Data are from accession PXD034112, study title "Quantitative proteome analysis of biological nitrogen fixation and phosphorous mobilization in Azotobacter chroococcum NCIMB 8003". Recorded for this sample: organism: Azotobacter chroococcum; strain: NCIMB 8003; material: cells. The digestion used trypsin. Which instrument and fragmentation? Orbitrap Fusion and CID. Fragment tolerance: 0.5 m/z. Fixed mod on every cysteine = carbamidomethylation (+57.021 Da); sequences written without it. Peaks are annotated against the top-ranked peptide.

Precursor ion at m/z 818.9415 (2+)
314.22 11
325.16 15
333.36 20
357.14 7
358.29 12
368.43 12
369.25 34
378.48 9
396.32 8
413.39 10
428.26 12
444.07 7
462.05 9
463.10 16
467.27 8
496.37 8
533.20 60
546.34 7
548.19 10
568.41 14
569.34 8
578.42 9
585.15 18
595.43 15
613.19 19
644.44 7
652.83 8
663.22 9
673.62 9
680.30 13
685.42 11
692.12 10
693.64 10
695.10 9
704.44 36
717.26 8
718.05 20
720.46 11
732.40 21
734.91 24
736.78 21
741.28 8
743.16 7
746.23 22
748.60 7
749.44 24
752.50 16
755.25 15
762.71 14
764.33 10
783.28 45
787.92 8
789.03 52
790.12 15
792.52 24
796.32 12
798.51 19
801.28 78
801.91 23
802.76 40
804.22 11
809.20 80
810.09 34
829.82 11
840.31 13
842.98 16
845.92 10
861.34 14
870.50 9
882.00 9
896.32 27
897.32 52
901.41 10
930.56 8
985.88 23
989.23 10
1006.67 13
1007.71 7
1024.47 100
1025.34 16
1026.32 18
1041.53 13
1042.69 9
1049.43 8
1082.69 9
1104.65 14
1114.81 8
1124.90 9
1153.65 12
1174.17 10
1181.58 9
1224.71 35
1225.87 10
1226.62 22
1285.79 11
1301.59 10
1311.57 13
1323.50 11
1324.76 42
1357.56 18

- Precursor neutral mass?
  Take the m/z, subtract 1.00728, multiply what remains by 2, and you get 1635.868 Da.

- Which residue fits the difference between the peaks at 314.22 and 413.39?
  The gap is 99.17, which matches valine (V), residue mass 99.07.

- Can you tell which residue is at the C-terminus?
  K, that is, lysine.

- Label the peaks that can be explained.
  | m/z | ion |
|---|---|
| 333.36 | y3 +GEK |
| 533.20 | y5 +AE |
| 749.44 | y7 +TD |
| 896.32 | y8 +F |
| 1024.47 | y9 +K |
| 1224.71 | y11 +TV |
| 314.22 | b3 +GKQ |
| 413.39 | b4 +V |
| 1104.65 | b10 |
| 652.83 | b12++ +AE |
| 444.07 | y4-H2O |
| 396.32 | b4-NH3 |
| 496.37 | b5-H2O |
| 595.43 | b6-H2O |
| 870.50 | b8-H2O |
| 1025.34 | y9 M+1 |
| 1225.87 | y11 M+1 |

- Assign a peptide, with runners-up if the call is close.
  * GKQVTVKFTDAEGEK (secure)

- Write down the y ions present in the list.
  y3, y5, y7, y8, y9 and y11.

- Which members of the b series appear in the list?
  b3, b4, b10 and b12.